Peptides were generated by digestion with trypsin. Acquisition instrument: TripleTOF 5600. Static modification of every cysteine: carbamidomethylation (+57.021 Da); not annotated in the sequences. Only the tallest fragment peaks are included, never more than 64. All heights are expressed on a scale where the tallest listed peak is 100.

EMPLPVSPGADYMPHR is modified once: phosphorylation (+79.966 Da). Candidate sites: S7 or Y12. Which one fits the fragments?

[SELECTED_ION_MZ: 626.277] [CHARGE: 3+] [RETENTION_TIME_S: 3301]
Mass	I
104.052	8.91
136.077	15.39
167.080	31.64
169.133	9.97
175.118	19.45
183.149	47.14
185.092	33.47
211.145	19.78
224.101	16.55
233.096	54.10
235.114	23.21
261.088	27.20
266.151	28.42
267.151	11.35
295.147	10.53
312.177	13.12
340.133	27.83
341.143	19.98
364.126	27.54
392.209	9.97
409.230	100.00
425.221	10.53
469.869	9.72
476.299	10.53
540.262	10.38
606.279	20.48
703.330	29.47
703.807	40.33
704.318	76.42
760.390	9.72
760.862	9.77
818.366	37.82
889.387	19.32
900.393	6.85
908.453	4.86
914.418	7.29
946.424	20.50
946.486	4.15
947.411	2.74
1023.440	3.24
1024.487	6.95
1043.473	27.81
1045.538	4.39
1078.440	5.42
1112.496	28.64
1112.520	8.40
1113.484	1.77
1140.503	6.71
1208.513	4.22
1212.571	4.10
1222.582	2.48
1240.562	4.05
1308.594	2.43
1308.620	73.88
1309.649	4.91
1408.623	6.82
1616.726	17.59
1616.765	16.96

Fits S7, not Y12: y5 at 703.330, y6 at 818.366 and y9 at 1043.473. Result: site S7, EMPLPVS(+79.97)PGADYMPHR.

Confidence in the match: 99%
Peaks accounted for:
104.052  Imm-M
136.077  Imm-Y
175.118  y1
183.149  internal PL-CO
211.145  internal PL
233.096  a2
261.088  b2
295.147  y2-NH3
312.177  y2
340.133  b3-H2O
341.143  internal PGAD
364.126  internal PVS(+79.97)
392.209  y3-NH3
409.230  y3
540.262  y4
606.279  y11-H3PO4^2
703.330  y5
703.807  y12^2
818.366  y6
889.387  y7
946.424  y8
1043.473  y9
1112.496  y10-H3PO4
1308.620  y12-H3PO4
1616.726  y14